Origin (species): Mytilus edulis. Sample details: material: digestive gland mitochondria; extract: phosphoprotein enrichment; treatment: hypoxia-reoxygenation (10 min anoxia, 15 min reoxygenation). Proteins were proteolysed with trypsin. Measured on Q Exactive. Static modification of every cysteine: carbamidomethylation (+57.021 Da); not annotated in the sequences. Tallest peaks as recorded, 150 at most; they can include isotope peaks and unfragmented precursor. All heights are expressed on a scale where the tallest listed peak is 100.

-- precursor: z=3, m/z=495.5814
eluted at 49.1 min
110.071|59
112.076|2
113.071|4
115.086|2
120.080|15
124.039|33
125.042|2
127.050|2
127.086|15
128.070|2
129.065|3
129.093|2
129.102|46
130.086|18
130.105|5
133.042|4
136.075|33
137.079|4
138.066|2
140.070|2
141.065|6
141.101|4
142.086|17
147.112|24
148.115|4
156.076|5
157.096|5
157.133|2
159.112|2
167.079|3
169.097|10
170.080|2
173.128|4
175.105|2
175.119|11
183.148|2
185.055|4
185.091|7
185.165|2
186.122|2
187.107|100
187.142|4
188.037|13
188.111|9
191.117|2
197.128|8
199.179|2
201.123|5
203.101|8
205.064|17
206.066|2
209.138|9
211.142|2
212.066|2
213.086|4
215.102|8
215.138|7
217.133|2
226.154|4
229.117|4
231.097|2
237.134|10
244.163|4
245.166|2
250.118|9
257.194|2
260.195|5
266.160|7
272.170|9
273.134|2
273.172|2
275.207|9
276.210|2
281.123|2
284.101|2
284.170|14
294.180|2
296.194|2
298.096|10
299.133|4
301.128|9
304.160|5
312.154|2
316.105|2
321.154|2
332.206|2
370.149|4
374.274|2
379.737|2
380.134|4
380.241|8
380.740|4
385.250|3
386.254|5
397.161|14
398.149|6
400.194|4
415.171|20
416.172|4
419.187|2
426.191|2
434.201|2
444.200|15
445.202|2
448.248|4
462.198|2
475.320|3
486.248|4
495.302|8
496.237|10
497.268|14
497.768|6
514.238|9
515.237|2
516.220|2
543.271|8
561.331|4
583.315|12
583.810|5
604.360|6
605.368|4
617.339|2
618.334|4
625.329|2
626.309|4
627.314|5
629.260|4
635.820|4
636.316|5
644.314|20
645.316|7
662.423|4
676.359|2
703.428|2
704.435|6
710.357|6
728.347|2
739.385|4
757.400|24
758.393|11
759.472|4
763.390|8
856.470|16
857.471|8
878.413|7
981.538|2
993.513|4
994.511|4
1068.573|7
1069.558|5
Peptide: DVNYHVITVCHK 0.99
Modifications: only the fixed ones; Formula: C65H101N19O19S; Theoretical neutral mass: 1483.7242 Da; Matched intensity: 56%; Bond coverage: 9 of 11; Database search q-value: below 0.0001; Protein match: Tyrosine-protein kinase (MEDL_33997, A0A8S3SQZ9); Location: 362-373; Organism: Mytilus edulis; Precursor neutral mass: 1483.722 Da; Stretches of unproven order: D1-V2, N3-Y4
Peak labels: 110.071 [immonium H] | 129.102 [y1-H2O] | 130.086 [y1-NH3] | 130.105 [y1-H2O isotope] | 133.042 [immonium C(cam)] | 136.075 [immonium Y] | 137.079 [immonium Y isotope] | 147.112 [y1] | 148.115 [y1 isotope] | 173.128 [int TV-CO] | 187.107 [a2] | 187.142 [int IT-CO] | 188.111 [a2 isotope] | 197.128 [int IT-H2O] | 201.123 [int TV] | 209.138 [int HV-CO] | 215.102 [b2] | 215.138 [int IT] | 237.134 [int HV] | 266.160 [y2-H2O] | 273.134 [int YH-CO] | 284.170 [y2] | 298.096 [int CH] | 301.128 [int YH] | 397.161 [int VCH] | 400.194 [int YHV] | 415.171 [int NYH] | 416.172 [int NYH isotope] | 426.191 [y3-H2O] | 444.200 [y3] | 445.202 [y3 isotope] | 497.268 [y8++] | 497.768 [y8++ isotope] | 514.238 [int VNYH] | 515.237 [int VNYH isotope] | 543.271 [y4] | 626.309 [y5-H2O] | 627.314 [y10-NH3++] | 629.260 [b5] | 635.820 [y10++] | 636.316 [y10++ isotope] | 644.314 [y5] | 645.316 [y5 isotope] | 676.359 [y11-H2O++] | 739.385 [y6-H2O] | 757.400 [y6] | 856.470 [y7] | 857.471 [y7 isotope] | 993.513 [y8] | 994.511 [y8 isotope]